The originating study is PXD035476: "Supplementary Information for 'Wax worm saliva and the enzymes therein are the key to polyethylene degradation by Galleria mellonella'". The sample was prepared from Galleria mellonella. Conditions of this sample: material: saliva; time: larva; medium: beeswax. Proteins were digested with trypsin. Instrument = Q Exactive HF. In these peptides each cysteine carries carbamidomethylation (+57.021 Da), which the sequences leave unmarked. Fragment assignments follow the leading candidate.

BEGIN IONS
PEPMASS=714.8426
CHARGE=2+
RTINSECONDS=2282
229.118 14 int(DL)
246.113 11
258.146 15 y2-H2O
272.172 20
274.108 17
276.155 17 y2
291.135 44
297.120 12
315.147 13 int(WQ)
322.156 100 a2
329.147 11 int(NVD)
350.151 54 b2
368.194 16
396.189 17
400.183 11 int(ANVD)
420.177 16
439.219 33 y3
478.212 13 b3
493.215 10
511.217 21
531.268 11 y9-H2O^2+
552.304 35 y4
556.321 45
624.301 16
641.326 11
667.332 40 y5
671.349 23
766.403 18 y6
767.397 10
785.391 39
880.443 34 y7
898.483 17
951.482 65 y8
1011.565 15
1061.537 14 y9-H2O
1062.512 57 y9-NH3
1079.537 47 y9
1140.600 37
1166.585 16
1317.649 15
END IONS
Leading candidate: YWQANVDLYEK, high, 99%
PTMs: none
Theoretical neutral mass: 1427.6721 Da
Error: -1.0 ppm
Explained intensity: 58%
Protein: Arylphorin-like (LOC113516215, A0ABM3N0F0)
Residues: 371-381
Neutral mass: 1427.671 Da
Residues the ladder does not order: Y1-W2, E10-K11